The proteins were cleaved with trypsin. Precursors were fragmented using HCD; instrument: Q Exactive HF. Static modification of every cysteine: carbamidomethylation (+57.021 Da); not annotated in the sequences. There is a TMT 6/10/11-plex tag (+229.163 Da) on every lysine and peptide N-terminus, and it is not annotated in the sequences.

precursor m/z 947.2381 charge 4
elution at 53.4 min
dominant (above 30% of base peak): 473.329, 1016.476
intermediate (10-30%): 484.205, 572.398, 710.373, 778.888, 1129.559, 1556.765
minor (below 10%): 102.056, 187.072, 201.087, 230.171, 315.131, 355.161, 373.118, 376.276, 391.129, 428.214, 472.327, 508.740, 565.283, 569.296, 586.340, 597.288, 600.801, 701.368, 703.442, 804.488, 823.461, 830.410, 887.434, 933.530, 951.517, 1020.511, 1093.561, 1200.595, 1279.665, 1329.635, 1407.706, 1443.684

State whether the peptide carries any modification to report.
The answer is no.

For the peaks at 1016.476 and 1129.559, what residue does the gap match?
The step is 113.083; leucine or isoleucine (L/I) has residue mass 113.084 and matches it.

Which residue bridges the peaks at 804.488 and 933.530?
Subtraction gives 129.042, which matches the residue mass of glutamate (E) (129.043).

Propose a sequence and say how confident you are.
GEAVDEGEIAENLPEQEILIQSVCETMVPK (0.99)

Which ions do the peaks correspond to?
102.056 imm. E, 187.072 internal EG, 201.087 internal EA, 230.171 tag ion, 315.131 internal AEN, 355.161 internal PEQ, 373.118 internal CET-18, 376.276 y1, 391.129 internal CET, 428.214 internal IAEN, 473.329 y2, 484.205 internal PEQE, 572.398 y3, 586.340 b4, 597.288 internal PEQEI, 701.368 b5, 703.442 y4, 710.373 internal PEQEIL, 804.488 y5, 830.410 b6, 887.434 b7, 933.530 y6, 1016.476 b8, 1093.561 y7, 1129.559 b9, 1200.595 b10, 1279.665 y9, 1329.635 b11, 1443.684 b12, 1556.765 b13

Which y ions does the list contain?
y1, y2, y3, y4, y5, y6, y7 and y9.

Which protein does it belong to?
Cytoplasmic dynein 1 heavy chain 1 (rCG_27764, A6KBM2), residues 2117 to 2146; it is shared, with other genes numbering 1.